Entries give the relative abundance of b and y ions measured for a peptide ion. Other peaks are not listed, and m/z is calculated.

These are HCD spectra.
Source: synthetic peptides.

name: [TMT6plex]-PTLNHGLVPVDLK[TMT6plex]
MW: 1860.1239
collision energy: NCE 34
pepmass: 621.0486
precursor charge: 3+
# mz	Intensity	annotation
376.276	80	y1
396.732	170	b5^2
400.758	120	y5^2
425.243	1000	b6^2
450.292	20	y6^2
481.785	560	b7^2
489.360	150	y2
531.319	170	b8^2
541.355	20	b3
604.387	150	y3
655.398	110	b4
703.455	50	y4
792.457	20	b5
800.508	560	y5
849.478	20	b6
899.576	50	y6
962.562	40	b7
1061.630	40	b8
1069.682	10	y8

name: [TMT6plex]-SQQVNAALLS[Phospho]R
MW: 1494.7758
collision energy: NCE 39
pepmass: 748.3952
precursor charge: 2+
# mz	Intensity	annotation
175.119	580	y1
317.202	500	b1
445.261	550	b2
573.319	1000	b3
672.388	400	b4
786.431	520	b5
857.468	590	b6
928.505	560	b7
1041.589	130	b8

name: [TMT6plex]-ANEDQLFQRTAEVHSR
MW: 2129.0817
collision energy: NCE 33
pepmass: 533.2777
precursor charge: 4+
# mz	Intensity	annotation
175.119	190	y1
200.109	150	y3^2
249.643	80	y4^2
262.151	180	y2
301.207	210	b1
399.210	240	y3
410.883	30	y10^3
415.250	530	b2
478.257	60	y8^2
498.278	210	y4
542.286	280	y9^2
544.293	490	b3
615.821	1000	y10^2
627.321	90	y5
659.320	640	b4
672.363	540	y11^2
698.358	110	y6
716.873	20	b10^2
736.392	190	y12^2
752.391	30	b11^2
787.378	360	b5
793.905	40	y13^2
799.406	150	y7
816.913	120	b12^2
866.447	20	b13^2
900.462	50	b6

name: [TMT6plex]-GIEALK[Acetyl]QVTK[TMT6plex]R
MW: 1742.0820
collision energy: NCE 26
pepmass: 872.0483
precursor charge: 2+
# mz	Intensity	annotation
175.119	1000	y1
287.192	380	b1
400.276	660	b2
529.318	960	b3
532.377	160	y2
572.374	160	y7^2
600.355	540	b4
607.893	620	y8^2
633.424	270	y3
713.440	520	b5
728.956	160	y10^2
732.493	240	y4
784.992	490	b10^2
860.552	410	y5
883.545	450	b6
1011.604	220	b7
1030.657	450	y6
1110.672	170	b8
1143.741	220	y7
1214.778	510	y8
1343.821	320	y9
1568.978	220	b10